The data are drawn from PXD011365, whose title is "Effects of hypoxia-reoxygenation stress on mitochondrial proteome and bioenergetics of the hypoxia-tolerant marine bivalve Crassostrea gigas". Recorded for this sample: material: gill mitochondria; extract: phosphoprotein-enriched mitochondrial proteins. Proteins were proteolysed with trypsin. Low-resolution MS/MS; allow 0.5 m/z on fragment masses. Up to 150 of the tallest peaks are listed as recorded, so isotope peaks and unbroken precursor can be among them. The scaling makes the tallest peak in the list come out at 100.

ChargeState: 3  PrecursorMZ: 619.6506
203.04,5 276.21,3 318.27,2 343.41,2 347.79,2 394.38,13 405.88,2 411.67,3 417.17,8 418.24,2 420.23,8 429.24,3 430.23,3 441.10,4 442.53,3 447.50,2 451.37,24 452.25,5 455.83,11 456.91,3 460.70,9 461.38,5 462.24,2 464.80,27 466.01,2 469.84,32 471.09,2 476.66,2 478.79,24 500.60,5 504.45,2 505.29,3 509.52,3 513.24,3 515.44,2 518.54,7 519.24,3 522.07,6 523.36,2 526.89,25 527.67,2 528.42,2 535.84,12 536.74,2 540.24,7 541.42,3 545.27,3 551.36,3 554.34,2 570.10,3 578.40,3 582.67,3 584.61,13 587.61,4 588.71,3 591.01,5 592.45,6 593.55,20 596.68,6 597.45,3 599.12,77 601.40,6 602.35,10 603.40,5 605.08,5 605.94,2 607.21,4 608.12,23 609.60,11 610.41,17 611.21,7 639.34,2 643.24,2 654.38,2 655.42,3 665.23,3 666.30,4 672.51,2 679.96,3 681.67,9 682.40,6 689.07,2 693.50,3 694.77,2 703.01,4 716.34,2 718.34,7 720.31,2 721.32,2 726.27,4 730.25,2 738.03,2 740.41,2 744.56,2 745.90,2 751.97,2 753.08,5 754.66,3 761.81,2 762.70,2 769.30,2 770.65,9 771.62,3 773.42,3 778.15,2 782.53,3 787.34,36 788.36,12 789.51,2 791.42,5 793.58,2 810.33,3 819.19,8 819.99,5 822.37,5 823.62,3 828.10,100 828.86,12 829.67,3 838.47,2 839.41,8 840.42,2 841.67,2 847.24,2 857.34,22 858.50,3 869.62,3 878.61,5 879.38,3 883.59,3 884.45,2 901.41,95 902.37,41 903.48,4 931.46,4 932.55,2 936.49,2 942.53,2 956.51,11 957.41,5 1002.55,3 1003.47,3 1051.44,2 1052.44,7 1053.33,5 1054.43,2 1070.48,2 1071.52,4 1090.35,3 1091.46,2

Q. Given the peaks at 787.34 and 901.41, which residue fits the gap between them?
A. The spacing comes out at 114.07. That corresponds to asparagine (N), residue mass 114.04.

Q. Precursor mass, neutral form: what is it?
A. Subtract 1.00728 from the m/z and multiply the result by 3: 1855.930 Da.

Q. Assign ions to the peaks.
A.
ion	m/z
y2	276.21
y6^2	394.38
b4	417.17
b4 isotope	418.24
y7^2	451.37
b9-H2O^2	469.84
b9^2	478.79
b10-H2O^2	526.89
b10^2	535.84
b5	545.27
b11^2	584.61
y10^2	608.12
y13^2	770.65
y6	787.34
y6 isotope	788.36
y14^2	828.10
b8	857.34
b8 isotope	858.50
y7	901.41
y7 isotope	902.37
b9	956.51
b9 isotope	957.41
b10	1070.48

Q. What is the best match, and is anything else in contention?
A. TTDVKPNTVNPVWEEK - 0.99

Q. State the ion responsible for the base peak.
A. The ion y14^2 gives the peak at m/z 828.10; it corresponds to the last 14 residues (DVKPNTVNPVWEEK), charge 2+.

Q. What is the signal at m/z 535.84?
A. Identity of m/z 535.84: b10^2 - the first 10 residues (TTDVKPNTVN), charge 2+.

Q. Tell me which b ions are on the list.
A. b4, b5, b8, b9, b10 and b11.

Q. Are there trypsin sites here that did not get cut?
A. The peptide contains none.